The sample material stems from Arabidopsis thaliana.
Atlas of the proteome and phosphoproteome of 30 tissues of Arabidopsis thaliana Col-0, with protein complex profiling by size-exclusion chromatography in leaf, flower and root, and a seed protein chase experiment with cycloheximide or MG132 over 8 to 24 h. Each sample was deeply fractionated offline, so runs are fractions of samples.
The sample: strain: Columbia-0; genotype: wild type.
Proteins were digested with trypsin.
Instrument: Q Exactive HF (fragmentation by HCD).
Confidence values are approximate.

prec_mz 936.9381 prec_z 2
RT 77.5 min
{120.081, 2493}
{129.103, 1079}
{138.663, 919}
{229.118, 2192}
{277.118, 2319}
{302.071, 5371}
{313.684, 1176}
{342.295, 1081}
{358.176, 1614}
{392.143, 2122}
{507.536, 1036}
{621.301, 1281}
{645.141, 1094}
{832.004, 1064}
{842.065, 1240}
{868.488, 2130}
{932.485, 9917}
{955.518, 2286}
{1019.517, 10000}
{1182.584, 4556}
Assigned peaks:
120.081,imm. F
229.118,b(2)
277.118,int. FE
358.176,b(3)-H2O
392.143,int. FED
621.301,y(5)
868.488,y(8)-CH4SO
932.485,y(8)
955.518,y(9)-CH4SO
1019.517,y(9)
1182.584,y(10)
Peptide call: EVFEDAYSPTIEAVM(+15.99)R - probable
Mods: oxidation on M15
Precursor mass error: +0.3 ppm
Neutral mass: 1871.862 Da
Order taken from the database: E1-V2, F3-A6, P9-I11, E12-R16